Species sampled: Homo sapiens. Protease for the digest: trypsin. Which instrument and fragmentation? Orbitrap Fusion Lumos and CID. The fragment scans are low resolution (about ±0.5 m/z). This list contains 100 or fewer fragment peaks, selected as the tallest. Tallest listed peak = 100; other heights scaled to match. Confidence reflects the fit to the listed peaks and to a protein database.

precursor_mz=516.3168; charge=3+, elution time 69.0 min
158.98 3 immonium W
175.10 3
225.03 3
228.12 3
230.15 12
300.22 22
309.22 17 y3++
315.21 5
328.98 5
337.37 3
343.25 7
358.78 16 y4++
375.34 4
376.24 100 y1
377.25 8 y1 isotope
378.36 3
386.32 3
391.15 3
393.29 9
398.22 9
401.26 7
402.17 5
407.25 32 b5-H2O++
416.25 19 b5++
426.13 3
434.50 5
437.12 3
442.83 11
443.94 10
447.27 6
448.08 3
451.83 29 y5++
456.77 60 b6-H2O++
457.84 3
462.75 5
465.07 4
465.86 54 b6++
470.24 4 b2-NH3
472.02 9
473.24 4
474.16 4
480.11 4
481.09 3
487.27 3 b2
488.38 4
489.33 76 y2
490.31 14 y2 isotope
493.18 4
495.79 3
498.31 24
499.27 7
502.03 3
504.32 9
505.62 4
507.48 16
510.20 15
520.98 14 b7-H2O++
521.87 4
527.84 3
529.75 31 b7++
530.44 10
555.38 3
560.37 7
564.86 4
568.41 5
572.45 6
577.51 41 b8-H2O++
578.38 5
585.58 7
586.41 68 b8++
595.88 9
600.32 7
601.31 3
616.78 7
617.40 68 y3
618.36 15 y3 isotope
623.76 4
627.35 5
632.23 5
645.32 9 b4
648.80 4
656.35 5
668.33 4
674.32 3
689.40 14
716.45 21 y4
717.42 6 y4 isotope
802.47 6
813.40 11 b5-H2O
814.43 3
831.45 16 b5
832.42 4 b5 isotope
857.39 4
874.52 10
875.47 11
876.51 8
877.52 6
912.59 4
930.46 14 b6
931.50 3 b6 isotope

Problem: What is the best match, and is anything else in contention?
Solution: EK[TMT6plex]GTWVQLK[TMT6plex]
Match probability: 0.99

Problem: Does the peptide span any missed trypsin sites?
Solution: Missed sites: 1, after K2.

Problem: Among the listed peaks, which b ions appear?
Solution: b2, b4, b5, b6, b7 and b8.

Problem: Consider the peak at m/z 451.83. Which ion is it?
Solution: The peak at m/z 451.83 is y5++: the last 5 residues (WVQLK), charge 2+.

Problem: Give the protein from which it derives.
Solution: Large ribosomal subunit protein eL21 (RPL21, P46778), residues 121 to 129.